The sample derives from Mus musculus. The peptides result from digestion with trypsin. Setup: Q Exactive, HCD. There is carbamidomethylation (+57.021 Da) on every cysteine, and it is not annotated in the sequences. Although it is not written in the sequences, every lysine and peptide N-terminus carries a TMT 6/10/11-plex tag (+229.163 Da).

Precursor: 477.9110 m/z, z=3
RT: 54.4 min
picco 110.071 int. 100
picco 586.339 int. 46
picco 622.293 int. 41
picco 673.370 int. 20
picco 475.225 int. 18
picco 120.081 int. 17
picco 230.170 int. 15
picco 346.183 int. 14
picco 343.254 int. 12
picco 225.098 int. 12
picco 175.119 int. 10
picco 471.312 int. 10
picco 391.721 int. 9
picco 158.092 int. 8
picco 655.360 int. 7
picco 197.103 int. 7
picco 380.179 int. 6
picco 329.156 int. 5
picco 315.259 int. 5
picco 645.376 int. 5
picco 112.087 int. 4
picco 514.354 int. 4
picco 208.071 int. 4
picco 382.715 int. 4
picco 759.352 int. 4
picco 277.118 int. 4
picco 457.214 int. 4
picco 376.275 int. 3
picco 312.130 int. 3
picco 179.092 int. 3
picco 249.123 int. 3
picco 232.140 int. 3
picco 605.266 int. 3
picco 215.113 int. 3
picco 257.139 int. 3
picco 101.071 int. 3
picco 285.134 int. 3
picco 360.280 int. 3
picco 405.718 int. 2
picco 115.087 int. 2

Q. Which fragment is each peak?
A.
m/z 175.119: y1
m/z 232.140: y2
m/z 346.183: y3
m/z 475.225: y4
m/z 622.293: y5
m/z 759.352: y6
m/z 380.179: y6^2
m/z 343.254: b1
m/z 471.312: b2
m/z 586.339: b3
m/z 673.370: b4
m/z 405.718: b5^2
m/z 158.092: y1-NH3
m/z 215.113: y2-NH3
m/z 329.156: y3-NH3
m/z 457.214: y4-H2O
m/z 605.266: y5-NH3
m/z 655.360: b4-H2O
m/z 315.259: a1
m/z 645.376: a4
m/z 197.103: int(SH-CO)
m/z 225.098: int(SH)
m/z 249.123: int(FE-CO)
m/z 257.139: int(HF-CO)
m/z 277.118: int(FE)
m/z 285.134: int(HF)
m/z 101.071: Q immonium
m/z 110.071: H immonium
m/z 112.087: R-NH3 immonium
m/z 120.081: F immonium
m/z 230.170: tag ion

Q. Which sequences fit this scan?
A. LQDSHFENGR
ID confidence: very strong, 99%

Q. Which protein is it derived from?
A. Semaphorin-3A (Sema3a, O08665), residues 157 to 166.

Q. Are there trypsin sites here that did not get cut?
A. Zero missed sites.

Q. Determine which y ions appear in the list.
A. y1, y2, y3, y4, y5 and y6.

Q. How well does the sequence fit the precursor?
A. Calculated m/z 477.9108 implies an error of +0.4 ppm.